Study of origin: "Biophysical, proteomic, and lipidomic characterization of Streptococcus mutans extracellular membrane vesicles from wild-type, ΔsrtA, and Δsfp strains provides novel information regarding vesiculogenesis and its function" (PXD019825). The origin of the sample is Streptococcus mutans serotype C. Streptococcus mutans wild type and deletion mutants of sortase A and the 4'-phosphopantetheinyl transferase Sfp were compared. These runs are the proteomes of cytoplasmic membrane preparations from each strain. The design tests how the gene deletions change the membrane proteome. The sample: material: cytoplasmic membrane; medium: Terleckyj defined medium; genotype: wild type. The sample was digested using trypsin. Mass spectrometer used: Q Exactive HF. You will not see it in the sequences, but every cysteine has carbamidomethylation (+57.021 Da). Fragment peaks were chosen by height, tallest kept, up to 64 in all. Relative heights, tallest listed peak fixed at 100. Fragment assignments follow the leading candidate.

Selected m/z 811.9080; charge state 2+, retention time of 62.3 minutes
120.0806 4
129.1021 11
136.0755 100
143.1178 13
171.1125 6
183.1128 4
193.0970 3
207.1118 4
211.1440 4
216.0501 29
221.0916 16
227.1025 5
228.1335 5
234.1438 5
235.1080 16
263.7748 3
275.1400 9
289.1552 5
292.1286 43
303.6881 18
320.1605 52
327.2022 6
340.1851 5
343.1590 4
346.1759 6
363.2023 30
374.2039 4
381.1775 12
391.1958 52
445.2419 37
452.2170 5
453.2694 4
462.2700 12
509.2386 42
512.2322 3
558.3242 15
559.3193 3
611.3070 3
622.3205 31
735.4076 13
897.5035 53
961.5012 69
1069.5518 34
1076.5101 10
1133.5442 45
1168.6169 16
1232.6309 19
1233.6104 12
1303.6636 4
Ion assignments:
136.0755	imm Y
961.5012	y(9)
897.5035	y(9)-CH4SO
320.1605	b(3)
391.1958	b(4)
1133.5442	y(11)
292.1286	internal GYA
509.2386	y(5)
445.2419	y(5)-CH4SO
1069.5518	y(11)-CH4SO
622.3205	y(6)
363.2023	a(4)
1232.6309	y(12)
235.1080	internal YA
221.0916	internal GY
1168.6169	y(12)-CH4SO
558.3242	y(6)-CH4SO
143.1178	internal AV-CO
735.4076	y(7)
381.1775	y(3)
129.1021	a(2)
1076.5101	y(10)
171.1125	internal AV
452.2170	y(4)
340.1851	internal PEI
234.1438	y(2)
227.1025	internal PE
228.1335	internal AVG
453.2694	internal PEII
1303.6636	y(13)
207.1118	internal YA-CO
343.1590	internal AVGD
193.0970	internal GY-CO
Best candidate: VGYAVGDPEIIGAM(ox)SK
Match confidence: 99%
PTMs: oxidation on M14; Monoisotopic mass: 1621.8022 Da; Precursor mass error: -0.4 ppm; Explained intensity: 86%; Neutral mass: 1621.801 Da